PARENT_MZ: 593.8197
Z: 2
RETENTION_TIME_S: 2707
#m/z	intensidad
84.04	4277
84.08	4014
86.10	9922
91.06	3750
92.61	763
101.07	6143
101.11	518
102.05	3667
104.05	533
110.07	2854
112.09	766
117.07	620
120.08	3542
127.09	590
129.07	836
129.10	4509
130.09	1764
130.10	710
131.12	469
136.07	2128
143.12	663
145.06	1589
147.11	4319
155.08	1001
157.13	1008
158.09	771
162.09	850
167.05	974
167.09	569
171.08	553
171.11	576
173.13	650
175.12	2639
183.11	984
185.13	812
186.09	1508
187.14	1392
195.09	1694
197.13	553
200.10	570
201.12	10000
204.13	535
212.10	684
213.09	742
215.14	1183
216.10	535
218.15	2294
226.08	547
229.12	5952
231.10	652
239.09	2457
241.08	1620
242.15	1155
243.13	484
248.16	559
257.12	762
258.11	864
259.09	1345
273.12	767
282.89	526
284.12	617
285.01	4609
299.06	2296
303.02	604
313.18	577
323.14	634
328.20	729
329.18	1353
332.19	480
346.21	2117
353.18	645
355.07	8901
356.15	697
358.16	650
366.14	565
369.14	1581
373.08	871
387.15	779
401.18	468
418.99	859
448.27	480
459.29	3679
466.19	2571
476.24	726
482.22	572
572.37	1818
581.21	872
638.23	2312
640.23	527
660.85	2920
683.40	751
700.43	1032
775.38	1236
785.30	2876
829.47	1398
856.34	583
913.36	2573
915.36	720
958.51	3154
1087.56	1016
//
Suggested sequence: VEEEQILQAK
Estimated probability: 99%
PTMs: none
Formula: C51H87N13O19
Precursor mass error: +0.6 ppm
Share of listed intensity explained: 45%
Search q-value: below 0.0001
From protein: Structural maintenance of chromosomes protein (SMC2, A0A671YH47)
Position in protein: 723-732
Taxon: Sparus aurata
Measured neutral mass: 1185.625 Da
Residues the ladder does not order: none
Peaks accounted for: [(84.04, "Imm-E-H2O"), (84.08, "Imm-K-NH3"), (86.10, "Imm-L/I"), (101.07, "Imm-Q"), (101.11, "Imm-K"), (102.05, "Imm-E"), (129.10, "y1-H2O"), (130.09, "y1-NH3"), (147.11, "y1"), (201.12, "a2"), (218.15, "y2"), (229.12, "b2"), (313.18, "int LQA"), (328.20, "y3-H2O"), (329.18, "y3-NH3"), (346.21, "y3"), (358.16, "b3"), (369.14, "int EEQ-H2O"), (387.15, "int EEQ"), (459.29, "y4"), (572.37, "y5"), (683.40, "y6-NH3"), (700.43, "y6"), (829.47, "y7"), (958.51, "y8"), (1087.56, "y9")]

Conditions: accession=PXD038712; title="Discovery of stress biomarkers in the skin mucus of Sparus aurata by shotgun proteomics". This sample is of Sparus aurata origin. Recorded for this sample: material: skin mucus; treatment: hypoxia. Digest: trypsin. Spectra from Q Exactive.